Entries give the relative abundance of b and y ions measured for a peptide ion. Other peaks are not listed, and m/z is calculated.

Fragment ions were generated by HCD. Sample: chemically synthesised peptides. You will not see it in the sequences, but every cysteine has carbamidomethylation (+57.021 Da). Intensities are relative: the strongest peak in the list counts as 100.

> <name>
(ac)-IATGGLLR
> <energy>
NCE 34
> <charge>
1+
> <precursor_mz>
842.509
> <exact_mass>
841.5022
mass, Relative (%), Ion
175.119, 89, y1
227.139, 11, b2
288.203, 7, y2
328.187, 8, b3
385.208, 10, b4
442.230, 100, b5
515.330, 6, y5
555.314, 38, b6

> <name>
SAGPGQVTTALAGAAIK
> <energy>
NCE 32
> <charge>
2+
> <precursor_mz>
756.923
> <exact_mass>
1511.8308
mass, Relative (%), Ion
147.113, 14, y1
159.076, 6, b2
216.098, 5, b3
260.197, 13, y2
313.151, 2, b4
331.234, 16, y3
370.172, 6, b5
402.271, 7, y4
459.293, 28, y5
498.231, 10, b6
530.330, 28, y6
597.299, 9, b7
643.414, 19, y7
649.377, 31, y14++
677.888, 19, y15++
714.451, 22, y8
815.499, 33, y9
916.546, 100, y10
1015.615, 54, y11
1143.673, 9, y12
1200.695, 15, y13
1297.747, 3, y14
1354.769, 2, y15

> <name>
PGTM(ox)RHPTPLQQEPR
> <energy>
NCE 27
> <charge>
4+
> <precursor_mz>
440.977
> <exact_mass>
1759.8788
mass, Relative (%), Ion
136.589, 3, y2++
155.081, 2, b2
175.119, 10, y1
256.129, 6, b3
265.140, 2, y4++
272.172, 80, y2
298.813, 7, b8+++
331.164, 16, b9+++
348.666, 10, b6++
397.192, 3, b7++
401.214, 23, y3
411.545, 9, b11+++
447.716, 57, b8++
496.243, 10, b9++
529.273, 77, y4
552.785, 100, b10++
616.814, 39, b11++
657.331, 16, y5
680.843, 8, b12++
696.325, 9, b6
894.425, 5, b8

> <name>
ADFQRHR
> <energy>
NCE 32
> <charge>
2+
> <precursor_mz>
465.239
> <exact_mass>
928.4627
mass, Relative (%), Ion
175.119, 39, y1
187.071, 4, b2
298.672, 2, y4++
312.178, 14, y2
334.140, 2, b3
372.207, 100, y5++
378.183, 1, b6++
429.720, 4, y6++
618.299, 14, b5
755.358, 12, b6

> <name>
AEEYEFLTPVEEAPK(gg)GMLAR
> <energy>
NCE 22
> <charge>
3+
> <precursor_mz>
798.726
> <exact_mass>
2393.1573
mass, Relative (%), Ion
201.087, 36, b2
330.130, 30, b3
443.750, 27, y7++
479.269, 6, y8++
493.193, 15, b4
547.302, 3, y5
608.311, 6, y10++
622.235, 20, b5
706.372, 84, y12++
756.896, 100, y13++
769.304, 13, b6
813.438, 57, y14++
882.388, 15, b7
886.493, 23, y7
886.972, 82, y15++
951.493, 60, y16++
957.530, 7, y8
983.436, 13, b8
1033.025, 47, y17++
1086.572, 4, y9
1097.546, 35, y18++
1215.615, 6, y10
1411.736, 13, y12

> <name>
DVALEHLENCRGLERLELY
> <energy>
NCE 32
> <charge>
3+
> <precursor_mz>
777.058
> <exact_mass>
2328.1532
mass, Relative (%), Ion
182.081, 14, y1
215.103, 61, b2
286.140, 66, b3
295.165, 5, y2
399.224, 11, b4
528.266, 5, b5
654.840, 5, y10++
665.325, 5, b6
669.317, 3, b11++
693.393, 11, y5
711.862, 17, y11++
754.370, 5, b13++
776.383, 44, y12++
778.409, 3, b7
818.891, 3, b14++
832.925, 46, y13++
901.454, 100, y14++
965.976, 91, y15++
992.541, 5, y8
1022.518, 57, y16++
1058.036, 67, y17++

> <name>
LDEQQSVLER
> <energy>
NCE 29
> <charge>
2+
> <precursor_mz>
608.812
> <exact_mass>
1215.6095
mass, Relative (%), Ion
175.119, 21, y1
229.118, 45, b2
304.162, 33, y2
358.161, 16, b3
366.206, 5, y6++
417.246, 45, y3
486.219, 13, b4
494.757, 4, y8++
516.314, 22, y4
603.346, 100, y5
731.405, 78, y6
859.463, 44, y7
988.506, 38, y8
1103.533, 29, y9

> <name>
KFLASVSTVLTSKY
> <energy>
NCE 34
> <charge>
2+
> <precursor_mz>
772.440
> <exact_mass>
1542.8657
mass, Relative (%), Ion
182.081, 18, y1
276.171, 47, b2
310.176, 100, y2
389.255, 47, b3
397.208, 59, y3
460.292, 41, b4
498.256, 65, y4
547.324, 24, b5
611.340, 59, y5
646.392, 35, b6
710.408, 18, y6
733.424, 12, b7
811.456, 12, y7
834.472, 35, b8
898.488, 35, y8
933.540, 59, b9
997.556, 18, y9
1046.625, 35, b10
1084.589, 35, y10
1147.672, 18, b11
1155.626, 41, y11
1268.710, 35, y12
1415.778, 18, y13

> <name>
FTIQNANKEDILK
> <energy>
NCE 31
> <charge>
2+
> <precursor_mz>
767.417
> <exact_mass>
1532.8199
mass, Relative (%), Ion
147.113, 74, y1
249.123, 82, b2
260.197, 72, y2
362.207, 7, b3
373.281, 31, y3
465.766, 2, y8++
488.308, 20, y4
490.266, 13, b4
522.788, 10, y9++
581.280, 33, b10++
586.817, 44, y10++
604.309, 7, b5
617.350, 22, y5
637.822, 4, b11++
643.359, 100, y11++
675.346, 12, b6
693.883, 51, y12++
745.445, 19, y6
789.389, 3, b7
859.488, 35, y7
917.484, 6, b8
930.525, 52, y8
1044.568, 100, y9
1046.526, 8, b9
1161.553, 54, b10
1172.627, 51, y10
1274.638, 35, b11
1285.711, 28, y11
1386.759, 3, y12
1387.722, 14, b12

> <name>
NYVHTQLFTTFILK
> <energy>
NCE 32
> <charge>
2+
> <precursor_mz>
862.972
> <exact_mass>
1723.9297
mass, Relative (%), Ion
147.113, 79, y1
260.197, 93, y2
278.114, 100, b2
373.281, 20, y3
377.182, 58, b3
502.253, 10, b8++
514.241, 36, b4
520.349, 16, y4
552.777, 4, b9++
615.289, 24, b5
621.397, 10, y5
674.885, 21, y11++
722.445, 16, y6
724.419, 9, y12++
743.347, 20, b6
856.431, 32, b7
869.513, 17, y7
982.597, 14, y8
1003.500, 15, b8
1104.547, 3, b9
1110.656, 15, y9
1205.595, 8, b10
1211.703, 24, y10
1348.762, 17, y11
1352.663, 5, b11
1465.747, 4, b12